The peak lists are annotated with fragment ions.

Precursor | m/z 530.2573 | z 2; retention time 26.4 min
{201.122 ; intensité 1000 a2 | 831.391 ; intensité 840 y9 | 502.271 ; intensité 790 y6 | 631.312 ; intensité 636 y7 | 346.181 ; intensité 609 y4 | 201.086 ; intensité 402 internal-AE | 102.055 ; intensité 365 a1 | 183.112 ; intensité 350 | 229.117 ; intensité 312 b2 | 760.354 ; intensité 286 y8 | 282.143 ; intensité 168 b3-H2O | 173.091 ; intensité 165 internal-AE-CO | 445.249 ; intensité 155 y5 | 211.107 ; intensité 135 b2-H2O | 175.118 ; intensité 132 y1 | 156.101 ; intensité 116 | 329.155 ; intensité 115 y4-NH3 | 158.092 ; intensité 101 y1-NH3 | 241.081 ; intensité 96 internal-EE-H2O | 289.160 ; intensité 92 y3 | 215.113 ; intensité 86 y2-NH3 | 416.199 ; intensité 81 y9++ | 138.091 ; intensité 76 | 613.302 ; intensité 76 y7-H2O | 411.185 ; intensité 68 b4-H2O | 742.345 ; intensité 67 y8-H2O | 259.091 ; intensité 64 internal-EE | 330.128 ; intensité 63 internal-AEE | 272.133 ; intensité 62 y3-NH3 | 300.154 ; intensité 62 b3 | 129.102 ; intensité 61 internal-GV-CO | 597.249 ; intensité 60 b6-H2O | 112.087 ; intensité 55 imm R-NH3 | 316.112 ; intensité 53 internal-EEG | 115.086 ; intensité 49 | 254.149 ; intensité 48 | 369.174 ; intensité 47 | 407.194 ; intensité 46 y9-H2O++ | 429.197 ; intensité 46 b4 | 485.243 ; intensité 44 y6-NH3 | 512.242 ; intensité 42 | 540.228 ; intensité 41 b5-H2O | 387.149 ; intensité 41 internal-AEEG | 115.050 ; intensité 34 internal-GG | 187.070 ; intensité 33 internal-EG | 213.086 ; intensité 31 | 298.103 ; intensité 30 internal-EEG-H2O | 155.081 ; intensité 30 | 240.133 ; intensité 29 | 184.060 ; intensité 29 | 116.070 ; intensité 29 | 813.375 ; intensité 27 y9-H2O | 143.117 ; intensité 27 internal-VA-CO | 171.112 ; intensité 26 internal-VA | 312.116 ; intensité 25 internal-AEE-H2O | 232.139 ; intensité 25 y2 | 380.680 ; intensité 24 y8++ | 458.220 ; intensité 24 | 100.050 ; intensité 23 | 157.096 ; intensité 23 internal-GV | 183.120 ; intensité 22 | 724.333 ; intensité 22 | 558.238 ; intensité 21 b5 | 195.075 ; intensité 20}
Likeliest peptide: EVAEEGVGGGR - 0.99
Modifications: none; Elemental formula: C42H70N14O18; Calculated mass: 1058.4993 Da; Intensity explained: 89%; Cleavages seen: 9 of 10; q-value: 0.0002; Species: Brugia malayi; Precursor neutral mass: 1058.500 Da; Residues whose order the peaks leave open: E1-V2

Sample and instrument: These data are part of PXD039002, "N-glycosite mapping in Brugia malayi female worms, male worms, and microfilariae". Origin (species): Brugia malayi. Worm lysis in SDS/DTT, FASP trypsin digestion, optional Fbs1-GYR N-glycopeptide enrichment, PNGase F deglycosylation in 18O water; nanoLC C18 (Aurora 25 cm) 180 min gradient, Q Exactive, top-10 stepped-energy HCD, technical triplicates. Conditions of this sample: material: whole worms; time: adult male; treatment: PNGase F deglycosylation in 18O water; extract: total tryptic peptides (no enrichment). The proteins had been digested by trypsin. Mass spectrometer used: Q Exactive.